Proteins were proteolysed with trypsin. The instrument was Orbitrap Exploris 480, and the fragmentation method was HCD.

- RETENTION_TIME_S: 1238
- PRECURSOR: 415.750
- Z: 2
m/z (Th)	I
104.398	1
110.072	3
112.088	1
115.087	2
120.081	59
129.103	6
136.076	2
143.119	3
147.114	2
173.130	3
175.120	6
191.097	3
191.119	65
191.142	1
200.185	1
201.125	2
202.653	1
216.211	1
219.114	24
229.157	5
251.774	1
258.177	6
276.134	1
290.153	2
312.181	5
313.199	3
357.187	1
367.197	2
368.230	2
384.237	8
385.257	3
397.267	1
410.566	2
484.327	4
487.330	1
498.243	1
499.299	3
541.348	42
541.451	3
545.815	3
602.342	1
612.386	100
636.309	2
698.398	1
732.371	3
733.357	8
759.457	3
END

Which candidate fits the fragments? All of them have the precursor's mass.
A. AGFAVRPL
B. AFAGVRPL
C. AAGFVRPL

Option B. Counting the matched b and y ions gives 6 for A, 9 for B and 5 for C.

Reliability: confident
Annotation: 229.157 = y2 | 385.257 = y3 | 484.327 = y4 | 541.348 = y5 | 612.386 = y6 | 759.457 = y7 | 219.114 = b2 | 290.153 = b3 | 602.342 = b6 | 368.230 = y3-17 | 191.119 = a2 | 276.134 = int FAG | 313.199 = int GVR | 384.237 = int AGVR | 112.088 = R-17 immonium | 120.081 = F immonium